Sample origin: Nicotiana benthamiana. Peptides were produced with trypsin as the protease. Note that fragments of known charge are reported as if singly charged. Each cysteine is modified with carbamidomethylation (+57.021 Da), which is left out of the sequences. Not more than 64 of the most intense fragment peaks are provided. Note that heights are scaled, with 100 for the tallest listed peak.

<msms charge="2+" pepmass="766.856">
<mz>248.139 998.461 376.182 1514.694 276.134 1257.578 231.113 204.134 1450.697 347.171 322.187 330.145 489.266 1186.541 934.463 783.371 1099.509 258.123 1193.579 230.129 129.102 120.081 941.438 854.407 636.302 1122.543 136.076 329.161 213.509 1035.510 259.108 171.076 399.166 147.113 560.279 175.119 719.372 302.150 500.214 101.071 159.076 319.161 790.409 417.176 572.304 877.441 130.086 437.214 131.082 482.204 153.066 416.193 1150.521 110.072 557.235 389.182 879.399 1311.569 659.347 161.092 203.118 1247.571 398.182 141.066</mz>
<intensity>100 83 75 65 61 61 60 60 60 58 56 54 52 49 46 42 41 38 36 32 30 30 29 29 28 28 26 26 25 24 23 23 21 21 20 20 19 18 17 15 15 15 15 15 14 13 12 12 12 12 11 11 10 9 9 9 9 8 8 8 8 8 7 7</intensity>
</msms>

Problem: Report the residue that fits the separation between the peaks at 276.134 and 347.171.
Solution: It works out to 71.037, which fits alanine (A) (residue mass 71.037).

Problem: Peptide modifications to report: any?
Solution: Yep: oxidation on M10.

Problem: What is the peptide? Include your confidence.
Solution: QFASTGSAFM[+15.9949]IGDGK, 0.99

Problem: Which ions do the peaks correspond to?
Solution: 101.07 (a(1)+), 120.08 (immonium F), 129.10 (y(1)-H2O+), 130.09 (y(1)-NH3+), 131.08 (int. AS-CO), 141.07 (int. AS-H2O), 147.11 (y(1)+), 159.08 (int. AS), 204.13 (y(2)+), 248.14 (a(2)+), 258.12 (b(2)-H2O+), 259.11 (b(2)-NH3+), 276.13 (b(2)+), 319.16 (y(3)+), 329.16 (b(3)-H2O+), 330.15 (b(3)-NH3+), 347.17 (b(3)+), 376.18 (y(4)+), 416.19 (b(4)-H2O+), 417.18 (b(4)-NH3+), 489.27 (y(5)+), 572.30 (y(6)-CH4SO+), 636.30 (y(6)+), 719.37 (y(7)-CH4SO+), 783.37 (y(7)+), 790.41 (y(8)-CH4SO+), 854.41 (y(8)+), 877.44 (y(9)-CH4SO+), 879.40 (b(9)-H2O+), 934.46 (y(10)-CH4SO+), 941.44 (y(9)+), 998.46 (y(10)+), 1035.51 (y(11)-CH4SO+), 1099.51 (y(11)+), 1122.54 (y(12)-CH4SO+), 1186.54 (y(12)+), 1193.58 (y(13)-CH4SO+), 1257.58 (y(13)+), 1311.57 (b(13)-H2O+)

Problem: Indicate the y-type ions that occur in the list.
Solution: y1, y2, y3, y4, y5, y6, y7, y8, y9, y10, y11, y12 and y13.

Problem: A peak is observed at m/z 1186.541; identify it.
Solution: Ion: y(12)+. m/z: 1186.541. Corresponds to the last 12 residues (STGSAFMIGDGK), charge 1+.

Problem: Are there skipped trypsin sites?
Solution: Missed cleavages: none.

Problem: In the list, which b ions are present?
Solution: b2 and b3.